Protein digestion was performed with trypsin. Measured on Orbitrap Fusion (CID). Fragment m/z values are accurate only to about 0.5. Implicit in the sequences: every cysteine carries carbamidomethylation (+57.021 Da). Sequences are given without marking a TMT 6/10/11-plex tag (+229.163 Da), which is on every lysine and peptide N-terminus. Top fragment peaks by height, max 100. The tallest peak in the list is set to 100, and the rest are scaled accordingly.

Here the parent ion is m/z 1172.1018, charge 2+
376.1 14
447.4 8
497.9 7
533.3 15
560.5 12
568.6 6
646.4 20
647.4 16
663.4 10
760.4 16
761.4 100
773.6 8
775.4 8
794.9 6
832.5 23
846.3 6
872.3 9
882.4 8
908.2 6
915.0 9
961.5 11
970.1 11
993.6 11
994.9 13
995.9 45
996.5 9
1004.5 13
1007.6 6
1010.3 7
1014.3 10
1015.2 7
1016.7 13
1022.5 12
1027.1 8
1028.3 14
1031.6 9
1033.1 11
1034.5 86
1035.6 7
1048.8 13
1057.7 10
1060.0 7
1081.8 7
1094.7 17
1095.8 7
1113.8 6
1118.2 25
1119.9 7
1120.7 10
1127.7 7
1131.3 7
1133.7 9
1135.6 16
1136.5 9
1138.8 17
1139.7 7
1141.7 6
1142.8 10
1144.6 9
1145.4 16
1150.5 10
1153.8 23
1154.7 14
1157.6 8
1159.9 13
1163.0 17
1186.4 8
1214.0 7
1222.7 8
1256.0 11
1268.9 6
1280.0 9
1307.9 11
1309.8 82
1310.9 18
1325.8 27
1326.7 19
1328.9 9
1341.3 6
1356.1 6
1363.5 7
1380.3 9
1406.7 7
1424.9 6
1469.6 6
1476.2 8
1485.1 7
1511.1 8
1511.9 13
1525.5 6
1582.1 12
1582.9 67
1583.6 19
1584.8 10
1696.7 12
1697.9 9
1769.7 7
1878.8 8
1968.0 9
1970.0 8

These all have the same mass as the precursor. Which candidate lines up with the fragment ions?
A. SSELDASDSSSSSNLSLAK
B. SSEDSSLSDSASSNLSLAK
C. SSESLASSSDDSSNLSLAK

(A)

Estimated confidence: confident
Marked peaks: 447.4 (y2), 560.5 (y3), 760.4 (y5), 1048.8 (y8), 1135.6 (y9), 568.6 (y9^2+), 1222.7 (y10), 1309.8 (y11), 1424.9 (y12), 1511.9 (y13), 1582.9 (y14), 1697.9 (y15), 1014.3 (y18^2+), 533.3 (b3), 646.4 (b4), 761.4 (b5), 832.5 (b6), 1034.5 (b8), 1469.6 (b13), 1696.7 (b15), 1968.0 (b18), 1031.6 (y8-NH3), 1406.7 (y12-H2O), 1878.8 (b17-H2O), 376.1 (a2 or y1), 961.5 (y7 or y17-H2O^2+), 1163.0 (precursor-H2O^2+), 1035.6 (b8 isotope), 1136.5 (y9 isotope), 1310.9 (y11 isotope)